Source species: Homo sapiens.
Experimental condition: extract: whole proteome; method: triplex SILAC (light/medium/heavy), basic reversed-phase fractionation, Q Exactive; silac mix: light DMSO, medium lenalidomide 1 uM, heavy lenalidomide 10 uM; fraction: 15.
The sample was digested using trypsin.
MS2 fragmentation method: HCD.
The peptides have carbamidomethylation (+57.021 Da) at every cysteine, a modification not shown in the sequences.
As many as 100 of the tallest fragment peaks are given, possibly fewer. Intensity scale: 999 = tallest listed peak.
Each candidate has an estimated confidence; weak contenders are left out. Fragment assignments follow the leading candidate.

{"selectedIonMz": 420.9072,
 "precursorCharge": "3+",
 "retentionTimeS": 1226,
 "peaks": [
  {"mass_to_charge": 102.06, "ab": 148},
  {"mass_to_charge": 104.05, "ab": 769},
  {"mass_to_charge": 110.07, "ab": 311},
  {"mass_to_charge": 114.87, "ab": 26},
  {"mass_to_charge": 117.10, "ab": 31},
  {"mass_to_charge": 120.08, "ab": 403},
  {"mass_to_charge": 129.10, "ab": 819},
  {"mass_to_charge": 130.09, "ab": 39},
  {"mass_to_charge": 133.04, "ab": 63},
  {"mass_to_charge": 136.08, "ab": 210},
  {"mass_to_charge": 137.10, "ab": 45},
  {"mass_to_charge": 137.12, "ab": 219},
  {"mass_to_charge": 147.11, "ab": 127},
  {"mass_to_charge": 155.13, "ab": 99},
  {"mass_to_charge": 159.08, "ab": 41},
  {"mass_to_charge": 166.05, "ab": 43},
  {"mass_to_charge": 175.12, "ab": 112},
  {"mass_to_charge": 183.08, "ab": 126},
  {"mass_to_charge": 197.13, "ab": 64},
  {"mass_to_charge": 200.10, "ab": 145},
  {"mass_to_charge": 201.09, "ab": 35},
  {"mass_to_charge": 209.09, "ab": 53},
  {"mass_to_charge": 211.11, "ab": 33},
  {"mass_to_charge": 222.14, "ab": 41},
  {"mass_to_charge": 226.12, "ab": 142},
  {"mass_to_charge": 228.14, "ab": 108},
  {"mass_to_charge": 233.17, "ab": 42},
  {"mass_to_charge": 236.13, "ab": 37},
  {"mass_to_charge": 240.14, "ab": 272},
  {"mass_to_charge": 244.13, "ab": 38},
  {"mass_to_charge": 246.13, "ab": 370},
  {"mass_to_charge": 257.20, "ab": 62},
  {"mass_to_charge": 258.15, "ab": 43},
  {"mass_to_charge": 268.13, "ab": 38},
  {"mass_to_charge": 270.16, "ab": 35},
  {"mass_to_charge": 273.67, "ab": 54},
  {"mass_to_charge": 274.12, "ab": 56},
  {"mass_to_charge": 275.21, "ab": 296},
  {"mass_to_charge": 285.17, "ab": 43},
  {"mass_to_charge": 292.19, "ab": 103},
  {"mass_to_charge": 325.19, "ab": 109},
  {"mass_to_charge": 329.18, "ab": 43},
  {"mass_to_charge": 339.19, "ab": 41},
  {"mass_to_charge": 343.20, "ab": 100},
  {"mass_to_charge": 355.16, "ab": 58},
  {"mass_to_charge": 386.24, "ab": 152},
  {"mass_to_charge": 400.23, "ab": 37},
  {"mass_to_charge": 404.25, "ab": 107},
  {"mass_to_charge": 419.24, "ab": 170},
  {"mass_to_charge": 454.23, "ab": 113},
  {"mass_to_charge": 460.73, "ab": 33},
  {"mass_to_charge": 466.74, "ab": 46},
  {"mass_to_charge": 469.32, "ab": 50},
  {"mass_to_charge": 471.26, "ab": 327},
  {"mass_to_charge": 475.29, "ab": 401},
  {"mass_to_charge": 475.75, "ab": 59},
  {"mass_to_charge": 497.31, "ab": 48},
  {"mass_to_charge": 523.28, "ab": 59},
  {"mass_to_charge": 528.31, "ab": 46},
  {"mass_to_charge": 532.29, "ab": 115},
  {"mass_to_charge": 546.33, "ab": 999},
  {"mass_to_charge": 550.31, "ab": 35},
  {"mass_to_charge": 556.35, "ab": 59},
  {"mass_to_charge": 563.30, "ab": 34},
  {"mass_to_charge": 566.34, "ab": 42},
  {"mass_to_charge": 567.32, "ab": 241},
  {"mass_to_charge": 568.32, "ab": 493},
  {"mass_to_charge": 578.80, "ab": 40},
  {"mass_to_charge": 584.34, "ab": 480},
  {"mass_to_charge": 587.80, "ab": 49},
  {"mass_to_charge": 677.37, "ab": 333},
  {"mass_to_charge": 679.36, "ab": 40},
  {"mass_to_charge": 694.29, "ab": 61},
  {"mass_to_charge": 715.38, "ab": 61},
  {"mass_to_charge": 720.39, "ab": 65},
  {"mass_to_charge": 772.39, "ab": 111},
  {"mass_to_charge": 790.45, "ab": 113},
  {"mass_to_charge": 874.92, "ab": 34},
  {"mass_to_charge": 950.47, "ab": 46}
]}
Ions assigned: y1 (147.11), y2 (275.21), y3 (404.25), y4 (475.29), y5 (546.33), y5++ (273.67), y6 (677.37), y7 (790.45), b2 (244.13), b3 (343.20), b4 (471.26), b4++ (236.13), b5 (584.34), b6 (715.38), y1-H2O (129.10), y1-NH3 (130.09), y2-H2O (257.20), y3-H2O (386.24), y5-H2O (528.31), b2-H2O (226.12), b3-H2O (325.19), b4-NH3 (454.23), b5-H2O (566.34), b5-NH3 (567.32), a5 (556.35), AE-H2O internal (183.08), AE internal (201.09), VQ internal (228.14), EK-H2O internal (240.14), EK internal (258.15), MAA internal (274.12), AEK internal (329.18), KVQL internal (469.32), imm(E) (102.06), imm(M) (104.05)
ID: DKVQLMAAEKK (very strong)
Mods: none; Calculated monoisotopic mass: 1259.6908 Da; Precursor mass error: +7.1 ppm; Matched intensity: 62%; Bond coverage: 9 of 10; From protein: E3 ubiquitin-protein ligase BRE1A (RNF20, Q5VTR2); Residues: 659-669; Taxon: Homo sapiens; Stretches of unproven order: D1-K2